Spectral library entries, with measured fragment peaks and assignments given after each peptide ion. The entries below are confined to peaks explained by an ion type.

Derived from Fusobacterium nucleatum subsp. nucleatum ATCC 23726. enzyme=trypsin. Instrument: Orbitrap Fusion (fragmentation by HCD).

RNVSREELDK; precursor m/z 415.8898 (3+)
129.102 446 y1-H2O
130.087 571 y1-NH3
147.113 264 y1
215.139 82 int(EL-CO)
243.135 89 int(EL)
254.125 71 b2-NH3
262.140 110 y2
271.152 141 b2
307.181 145 b5^2+
342.226 72 a3
370.221 113 b3
371.702 212 b6^2+
427.710 188 b7-NH3^2+
436.224 999 b7^2+
457.253 81 b4
492.766 137 b8^2+
541.766 117 b9-NH3^2+
550.279 516 b9^2+
596.327 109 b5-NH3
725.370 157 b6-NH3
854.413 149 b7-NH3
P(correct): 99%